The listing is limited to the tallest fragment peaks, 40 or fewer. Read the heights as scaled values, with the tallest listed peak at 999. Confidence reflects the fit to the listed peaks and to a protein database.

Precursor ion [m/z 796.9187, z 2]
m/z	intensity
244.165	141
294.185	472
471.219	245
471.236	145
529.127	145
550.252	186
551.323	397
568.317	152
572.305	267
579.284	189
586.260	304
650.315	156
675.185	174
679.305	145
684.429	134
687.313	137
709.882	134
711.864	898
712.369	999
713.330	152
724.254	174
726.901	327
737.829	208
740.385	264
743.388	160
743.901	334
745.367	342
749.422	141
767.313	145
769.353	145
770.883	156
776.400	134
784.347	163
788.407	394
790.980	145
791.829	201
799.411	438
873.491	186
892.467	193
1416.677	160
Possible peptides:
1) LGHYDTLIQ(deam)KEFK | 90%
Modifications: deamidation on Q9; Precursor mass error: -1.1 ppm; Matched intensity: 40%; Bonds covered: 7 of 12; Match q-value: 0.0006; Source protein: Protein S100-A9 (S100A9, P28783); Protein positions: 26-38
Annotated peaks:
244.165	141	unassigned
294.185	472	y2
471.219	245	unassigned
471.236	145	b4
529.127	145	unassigned
550.252	186	unassigned
551.323	397	y4
568.317	152	unassigned
572.305	267	unassigned
579.284	189	unassigned
586.260	304	b5
650.315	156	unassigned
675.185	174	unassigned
679.305	145	unassigned
684.429	134	unassigned
687.313	137	b6
709.882	134	unassigned
711.864	898	y11++
712.369	999	y11++ M+1
713.330	152	unassigned
724.254	174	unassigned
726.901	327	unassigned
737.829	208	unassigned
740.385	264	y12++
743.388	160	unassigned
743.901	334	unassigned
745.367	342	unassigned
749.422	141	unassigned
767.313	145	unassigned
769.353	145	unassigned
770.883	156	unassigned
776.400	134	unassigned
784.347	163	unassigned
788.407	394	parent-NH3++
790.980	145	unassigned
791.829	201	unassigned
799.411	438	unassigned
873.491	186	unassigned
892.467	193	unassigned
1416.677	160	unassigned

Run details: The sample was sourced from Bos taurus. Sample conditions: material: feces; setting: rewilded free-ranging herd, forest and coastal foraging; extract: microbial cell protein, in-gel tryptic digest. The sample was digested using trypsin. Analysis was carried out on timsTOF Pro.